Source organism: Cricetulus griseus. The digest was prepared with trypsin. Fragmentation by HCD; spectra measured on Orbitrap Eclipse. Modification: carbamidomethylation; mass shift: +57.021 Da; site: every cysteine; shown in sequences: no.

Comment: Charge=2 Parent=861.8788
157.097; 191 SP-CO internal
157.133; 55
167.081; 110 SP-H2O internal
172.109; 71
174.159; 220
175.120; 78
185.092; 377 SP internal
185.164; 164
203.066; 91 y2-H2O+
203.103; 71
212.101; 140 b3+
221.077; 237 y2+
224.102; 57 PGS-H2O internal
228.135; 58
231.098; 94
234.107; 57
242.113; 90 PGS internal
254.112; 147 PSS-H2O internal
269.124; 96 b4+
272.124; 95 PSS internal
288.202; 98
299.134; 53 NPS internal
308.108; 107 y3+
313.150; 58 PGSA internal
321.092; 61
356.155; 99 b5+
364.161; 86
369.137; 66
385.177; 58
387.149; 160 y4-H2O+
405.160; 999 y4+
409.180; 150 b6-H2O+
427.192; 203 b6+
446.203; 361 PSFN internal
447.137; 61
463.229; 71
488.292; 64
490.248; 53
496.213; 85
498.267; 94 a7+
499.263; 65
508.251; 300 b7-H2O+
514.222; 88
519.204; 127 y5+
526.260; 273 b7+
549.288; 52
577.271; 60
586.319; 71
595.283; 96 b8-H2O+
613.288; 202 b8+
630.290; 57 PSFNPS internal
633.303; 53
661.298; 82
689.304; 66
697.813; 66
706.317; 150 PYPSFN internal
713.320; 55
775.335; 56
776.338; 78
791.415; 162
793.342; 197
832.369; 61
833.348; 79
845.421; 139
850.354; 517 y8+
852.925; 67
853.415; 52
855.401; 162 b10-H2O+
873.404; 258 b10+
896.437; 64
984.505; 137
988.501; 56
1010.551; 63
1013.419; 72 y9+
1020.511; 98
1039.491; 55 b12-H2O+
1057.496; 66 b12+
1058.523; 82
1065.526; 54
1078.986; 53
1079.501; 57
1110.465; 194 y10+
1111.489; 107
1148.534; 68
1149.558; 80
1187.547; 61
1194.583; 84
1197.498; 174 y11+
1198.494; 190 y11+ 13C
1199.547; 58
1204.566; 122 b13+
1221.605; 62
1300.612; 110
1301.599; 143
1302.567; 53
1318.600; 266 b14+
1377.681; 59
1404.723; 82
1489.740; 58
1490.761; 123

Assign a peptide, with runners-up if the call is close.
GGPGSAVSPYPSFNPSSD
Confidence: confident

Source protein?
Annexin (Anxa1, G3I5L3), residues 30 to 47; it is shared, with other genes numbering 1.

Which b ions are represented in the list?
b3, b4, b5, b6, b7, b8, b10, b12, b13 and b14.

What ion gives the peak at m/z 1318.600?
m/z 1318.600 is due to b14+, that is, the first 14 residues (GGPGSAVSPYPSFN), charge 1+.

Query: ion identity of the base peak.
m/z 405.160 is labelled y4+, which refers to the last 4 residues (PSSD), charge 1+.